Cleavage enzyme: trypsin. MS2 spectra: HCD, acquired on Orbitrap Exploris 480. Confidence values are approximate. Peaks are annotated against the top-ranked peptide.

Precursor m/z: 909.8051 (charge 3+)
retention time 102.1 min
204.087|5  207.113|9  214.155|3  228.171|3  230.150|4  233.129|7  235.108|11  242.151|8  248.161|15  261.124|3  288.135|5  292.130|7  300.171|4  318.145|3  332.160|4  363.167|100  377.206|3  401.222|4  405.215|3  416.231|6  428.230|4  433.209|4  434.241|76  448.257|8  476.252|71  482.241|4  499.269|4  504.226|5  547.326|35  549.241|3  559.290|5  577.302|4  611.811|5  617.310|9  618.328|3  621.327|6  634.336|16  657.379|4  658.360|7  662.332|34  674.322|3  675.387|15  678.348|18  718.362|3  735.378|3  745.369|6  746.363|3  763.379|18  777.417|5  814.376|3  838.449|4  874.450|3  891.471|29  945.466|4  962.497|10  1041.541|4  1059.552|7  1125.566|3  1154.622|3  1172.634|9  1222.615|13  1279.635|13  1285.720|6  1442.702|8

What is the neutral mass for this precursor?
2726.393 Da, where the mass equals 3 times (m/z − 1.00728).

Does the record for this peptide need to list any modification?
No, none.

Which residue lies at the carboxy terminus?
It is lysine (K).

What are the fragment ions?
377.206 = y3 +TEK, 621.327 = y5 +PF, 678.348 = y6 +G, 777.417 = y7 +V, 962.497 = y9 +AN, 1125.566 = y10 +Y, 1222.615 = y11 +P, 611.811 = y11(2+), 1279.635 = y12 +G, 1442.702 = y13 +Y, 228.171 = b2 +VK, 1059.552 = b10, 1172.634 = b11 +I, 1285.720 = b12 +I, 945.466 = y9-NH3, 1041.541 = b10-H2O, 1154.622 = b11-H2O, 318.145 = int YGP, 332.160 = int PFS, 363.167 = int FSQ, 401.222 = int VGPF, 559.290 = int PFSQV, 674.322 = int PFSQVD

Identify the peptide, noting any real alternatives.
{"VKPFSQVDGTIIYGPYANVGPFTEK": "98%"}

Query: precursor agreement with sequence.
Calculated m/z: 909.8058; error: -0.8 ppm.

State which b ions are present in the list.
b2, b10, b11 and b12.

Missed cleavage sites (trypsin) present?
Zero.